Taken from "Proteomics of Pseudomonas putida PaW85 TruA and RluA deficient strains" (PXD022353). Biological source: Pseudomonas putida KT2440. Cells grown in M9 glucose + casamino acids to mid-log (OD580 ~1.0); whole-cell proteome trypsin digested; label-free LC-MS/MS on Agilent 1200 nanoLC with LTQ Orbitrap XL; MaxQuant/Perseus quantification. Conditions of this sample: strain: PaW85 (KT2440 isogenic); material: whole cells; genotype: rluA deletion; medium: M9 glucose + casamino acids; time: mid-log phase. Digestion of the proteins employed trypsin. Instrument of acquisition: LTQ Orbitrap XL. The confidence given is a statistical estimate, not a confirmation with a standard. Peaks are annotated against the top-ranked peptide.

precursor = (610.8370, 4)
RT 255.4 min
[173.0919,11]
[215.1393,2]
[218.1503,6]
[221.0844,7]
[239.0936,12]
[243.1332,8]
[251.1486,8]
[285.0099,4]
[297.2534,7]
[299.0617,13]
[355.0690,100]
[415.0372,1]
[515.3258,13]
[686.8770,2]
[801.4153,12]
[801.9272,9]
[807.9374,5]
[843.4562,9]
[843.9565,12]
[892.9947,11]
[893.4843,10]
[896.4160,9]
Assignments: 218.1503 -> y2 +AK, 686.8770 -> y14^2, 807.9374 -> y16^2 +LE, 843.4562 -> y17^2 +A, 892.9947 -> y18^2 +V, 173.0919 -> b2 +TA, 843.9565 -> y17^2 isotope
Matches: {"TAIEAAVVALEAAVKGDDKAAIDAK": "probable, 90%"}
Modifications: none; Formula: C106H182N28O37; Precursor error: -1.3 ppm; Bonds covered: 6 of 24; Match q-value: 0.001; Taxon: Pseudomonas putida